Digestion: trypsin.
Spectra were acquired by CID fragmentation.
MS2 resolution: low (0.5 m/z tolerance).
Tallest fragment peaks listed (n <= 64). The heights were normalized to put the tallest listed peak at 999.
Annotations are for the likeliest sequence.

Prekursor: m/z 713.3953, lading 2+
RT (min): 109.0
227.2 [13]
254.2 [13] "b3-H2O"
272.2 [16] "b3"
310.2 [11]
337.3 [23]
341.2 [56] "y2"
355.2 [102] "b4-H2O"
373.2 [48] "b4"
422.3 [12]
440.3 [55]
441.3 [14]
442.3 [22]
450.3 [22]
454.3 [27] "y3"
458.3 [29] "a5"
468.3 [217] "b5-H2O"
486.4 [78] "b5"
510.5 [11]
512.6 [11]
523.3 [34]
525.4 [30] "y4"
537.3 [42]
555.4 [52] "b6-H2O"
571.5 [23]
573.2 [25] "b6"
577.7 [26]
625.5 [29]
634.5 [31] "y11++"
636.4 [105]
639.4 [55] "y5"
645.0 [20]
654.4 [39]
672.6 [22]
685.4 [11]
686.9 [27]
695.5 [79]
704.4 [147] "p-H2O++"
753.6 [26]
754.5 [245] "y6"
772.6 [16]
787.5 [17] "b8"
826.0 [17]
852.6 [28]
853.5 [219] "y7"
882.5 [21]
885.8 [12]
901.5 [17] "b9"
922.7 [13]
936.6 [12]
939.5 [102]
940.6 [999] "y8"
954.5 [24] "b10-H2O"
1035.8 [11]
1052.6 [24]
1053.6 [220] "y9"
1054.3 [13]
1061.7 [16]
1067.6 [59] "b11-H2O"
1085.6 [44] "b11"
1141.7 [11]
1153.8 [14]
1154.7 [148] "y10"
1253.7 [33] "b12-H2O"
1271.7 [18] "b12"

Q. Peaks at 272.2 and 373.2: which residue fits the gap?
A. Difference 101.0, in line with threonine (T) (residue mass 101.0).

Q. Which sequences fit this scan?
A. TGLTISVDNAIWK[Label:13C(6)15N(2)]
Conf.: confident

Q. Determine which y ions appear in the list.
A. y2, y3, y4, y5, y6, y7, y8, y9, y10 and y11.

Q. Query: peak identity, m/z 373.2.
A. The peak at m/z 373.2 comes from b4, that is, the first 4 residues (TGLT), charge 1+.

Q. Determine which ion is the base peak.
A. For m/z 940.6, the assignment is y8: the last 8 residues (SVDNAIWK), charge 1+.

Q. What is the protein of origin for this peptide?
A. Elongation factor P (efp, A6QH73), residues 9 to 21.